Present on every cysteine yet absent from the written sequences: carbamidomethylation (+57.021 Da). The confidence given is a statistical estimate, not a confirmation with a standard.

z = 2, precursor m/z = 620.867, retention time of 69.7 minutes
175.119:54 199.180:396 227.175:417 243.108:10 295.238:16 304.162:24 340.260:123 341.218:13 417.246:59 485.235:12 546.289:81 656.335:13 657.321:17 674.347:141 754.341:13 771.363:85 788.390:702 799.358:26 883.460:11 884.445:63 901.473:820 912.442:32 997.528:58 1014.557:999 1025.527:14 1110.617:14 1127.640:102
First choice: LLLLNQELER 99%
Elemental formula: C55H97N15O17
Bonds covered: 9 of 9
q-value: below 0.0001
Source protein: Oligopeptidase F (SAV1000, A0A0H3JQU5)
Species: Staphylococcus aureus
Measured neutral mass: 1239.719 Da
Peak identities:
175.119 54 y1+
199.180 396 a2+
227.175 417 b2+
243.108 10 internal-NQ
295.238 16 unassigned
304.162 24 y2+
340.260 123 b3+
341.218 13 internal-LLN
417.246 59 y3+
485.235 12 internal-LNQE
546.289 81 y4+
656.335 13 y5-H2O+
657.321 17 y5-NH3+
674.347 141 y5+
754.341 13 unassigned
771.363 85 y6-NH3+
788.390 702 y6+
799.358 26 unassigned
883.460 11 y7-H2O+
884.445 63 y7-NH3+
901.473 820 y7+
912.442 32 unassigned
997.528 58 y8-NH3+
1014.557 999 y8+
1025.527 14 unassigned
1110.617 14 y9-NH3+
1127.640 102 y9+

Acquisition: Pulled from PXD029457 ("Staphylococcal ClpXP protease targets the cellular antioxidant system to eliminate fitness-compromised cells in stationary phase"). Sample species: Staphylococcus aureus. Enzyme used for proteolysis: trypsin. MS/MS acquired on Orbitrap Fusion Lumos.